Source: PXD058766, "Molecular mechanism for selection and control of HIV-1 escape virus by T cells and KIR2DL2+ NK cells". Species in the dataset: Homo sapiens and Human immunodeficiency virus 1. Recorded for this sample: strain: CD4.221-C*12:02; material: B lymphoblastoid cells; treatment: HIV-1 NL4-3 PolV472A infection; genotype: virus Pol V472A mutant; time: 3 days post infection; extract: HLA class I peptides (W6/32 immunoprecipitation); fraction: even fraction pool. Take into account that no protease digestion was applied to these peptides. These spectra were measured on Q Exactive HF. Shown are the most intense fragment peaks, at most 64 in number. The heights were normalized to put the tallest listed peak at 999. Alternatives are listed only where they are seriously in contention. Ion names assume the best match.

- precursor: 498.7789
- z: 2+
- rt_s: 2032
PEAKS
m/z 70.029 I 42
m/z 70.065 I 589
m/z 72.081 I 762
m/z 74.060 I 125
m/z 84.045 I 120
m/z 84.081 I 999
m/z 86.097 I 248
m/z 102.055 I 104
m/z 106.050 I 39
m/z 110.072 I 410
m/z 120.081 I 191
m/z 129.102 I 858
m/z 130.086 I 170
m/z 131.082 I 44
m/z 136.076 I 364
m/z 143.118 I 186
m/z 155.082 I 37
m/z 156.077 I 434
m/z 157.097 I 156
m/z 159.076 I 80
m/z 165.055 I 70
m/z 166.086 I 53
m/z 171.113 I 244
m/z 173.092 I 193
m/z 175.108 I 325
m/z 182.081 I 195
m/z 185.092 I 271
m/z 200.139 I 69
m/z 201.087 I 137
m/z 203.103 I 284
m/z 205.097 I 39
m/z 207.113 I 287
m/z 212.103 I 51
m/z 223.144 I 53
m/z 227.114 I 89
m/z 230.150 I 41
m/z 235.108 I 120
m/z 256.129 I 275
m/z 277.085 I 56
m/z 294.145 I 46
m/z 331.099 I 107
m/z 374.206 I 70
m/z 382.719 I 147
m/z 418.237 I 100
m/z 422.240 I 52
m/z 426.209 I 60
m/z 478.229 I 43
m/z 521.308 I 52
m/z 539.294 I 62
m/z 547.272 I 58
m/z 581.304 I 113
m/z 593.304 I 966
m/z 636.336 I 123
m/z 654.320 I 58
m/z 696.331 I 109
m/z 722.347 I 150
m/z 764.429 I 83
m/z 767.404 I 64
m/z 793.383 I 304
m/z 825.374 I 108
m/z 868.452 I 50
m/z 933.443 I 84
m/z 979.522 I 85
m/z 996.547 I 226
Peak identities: 156.077: y1 +H, 227.114: y2 +A, 426.209: y5 +GAA, 539.294: y6 +L, 654.320: y7 +D, 767.404: y8 +I, 868.452: y9 +T, 230.150: b2 +KT, 996.547: precursor, 74.060: Imm-T, 84.081: Imm-K-NH3, 86.097: Imm-L/I, 110.072: Imm-H
Sequence: KTIDLGAAAH, highly likely
PTMs: none; Elemental formula: C43H73N13O14; Calculated mass: 995.5400 Da; Share of listed intensity explained: 24%; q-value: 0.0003; From protein: Clathrin interactor 1 (CLINT1, Q14677); Observed mass: 995.543 Da
Probable co-eluting peptide: YAKDVKFGA/2 at m/z 499.77, with 235.108: b2, 294.145: y3, 422.240: y4, 478.229: b4, 521.308: y5, 636.336: y6, 764.429: y7